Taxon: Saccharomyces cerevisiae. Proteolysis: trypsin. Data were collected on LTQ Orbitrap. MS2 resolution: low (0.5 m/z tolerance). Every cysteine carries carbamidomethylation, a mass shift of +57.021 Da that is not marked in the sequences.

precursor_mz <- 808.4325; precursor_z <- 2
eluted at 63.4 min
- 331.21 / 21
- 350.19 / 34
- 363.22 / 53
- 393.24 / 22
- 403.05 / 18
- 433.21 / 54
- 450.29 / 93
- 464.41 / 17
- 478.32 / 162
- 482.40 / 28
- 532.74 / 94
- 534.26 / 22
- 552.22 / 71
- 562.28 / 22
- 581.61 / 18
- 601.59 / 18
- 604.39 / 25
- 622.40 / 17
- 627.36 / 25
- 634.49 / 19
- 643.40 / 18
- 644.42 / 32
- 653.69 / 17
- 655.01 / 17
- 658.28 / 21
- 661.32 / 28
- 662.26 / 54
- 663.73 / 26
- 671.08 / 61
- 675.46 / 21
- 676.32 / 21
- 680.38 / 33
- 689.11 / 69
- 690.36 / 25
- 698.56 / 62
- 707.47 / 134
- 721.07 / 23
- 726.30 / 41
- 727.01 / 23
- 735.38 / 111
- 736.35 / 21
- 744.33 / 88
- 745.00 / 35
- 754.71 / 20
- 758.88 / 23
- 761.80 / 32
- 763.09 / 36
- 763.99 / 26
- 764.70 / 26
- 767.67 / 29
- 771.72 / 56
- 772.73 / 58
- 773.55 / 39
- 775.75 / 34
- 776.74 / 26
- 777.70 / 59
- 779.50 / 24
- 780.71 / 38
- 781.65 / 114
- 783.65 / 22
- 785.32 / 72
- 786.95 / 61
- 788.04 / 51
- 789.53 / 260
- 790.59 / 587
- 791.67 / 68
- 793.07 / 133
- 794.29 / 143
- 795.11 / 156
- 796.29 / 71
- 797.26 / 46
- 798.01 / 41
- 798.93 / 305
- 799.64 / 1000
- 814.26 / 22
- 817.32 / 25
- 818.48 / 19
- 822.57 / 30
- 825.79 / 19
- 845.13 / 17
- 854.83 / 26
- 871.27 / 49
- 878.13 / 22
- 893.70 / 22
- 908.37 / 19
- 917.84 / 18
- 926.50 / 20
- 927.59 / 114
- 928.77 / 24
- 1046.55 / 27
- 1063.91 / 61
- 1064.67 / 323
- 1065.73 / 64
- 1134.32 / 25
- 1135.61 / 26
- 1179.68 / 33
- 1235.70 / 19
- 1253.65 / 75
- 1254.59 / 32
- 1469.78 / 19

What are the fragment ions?
ion	m/z
y4	482.40
y8	927.59
y9 +H	1064.67
y9^2	532.74
y10 +D	1179.68
y12^2 +SF	707.47
b5	552.22
y9-H2O	1046.55
b5-H2O	534.26
a6	661.32
precursor-H2O^2	799.64
y8 iso1	928.77
y9 iso1	1065.73

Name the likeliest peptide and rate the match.
- AMSFDHK[Label:13C(6)]PTLLSEK[Label:13C(6)] - near certain

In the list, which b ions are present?
b5.